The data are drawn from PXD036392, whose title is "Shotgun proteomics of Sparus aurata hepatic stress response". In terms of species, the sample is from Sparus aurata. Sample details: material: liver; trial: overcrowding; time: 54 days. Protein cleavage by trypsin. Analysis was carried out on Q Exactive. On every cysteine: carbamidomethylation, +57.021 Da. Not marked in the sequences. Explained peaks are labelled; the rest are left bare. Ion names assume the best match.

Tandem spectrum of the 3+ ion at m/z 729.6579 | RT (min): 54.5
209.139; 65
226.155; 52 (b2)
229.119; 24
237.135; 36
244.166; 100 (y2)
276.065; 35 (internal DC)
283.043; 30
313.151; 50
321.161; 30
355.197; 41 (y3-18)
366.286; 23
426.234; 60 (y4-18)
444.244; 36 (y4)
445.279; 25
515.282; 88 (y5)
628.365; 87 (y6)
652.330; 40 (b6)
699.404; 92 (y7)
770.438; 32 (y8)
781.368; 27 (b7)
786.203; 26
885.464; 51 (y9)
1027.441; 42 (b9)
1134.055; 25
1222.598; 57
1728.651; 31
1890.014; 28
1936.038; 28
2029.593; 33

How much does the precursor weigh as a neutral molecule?
2185.952 Da, which is the difference m/z − 1.00728 multiplied by 3.

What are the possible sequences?
KPAPEEEMDDCDAALAAEPK
Confidence in the match: 0.99
Alternatives: none

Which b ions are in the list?
b2, b6, b7 and b9.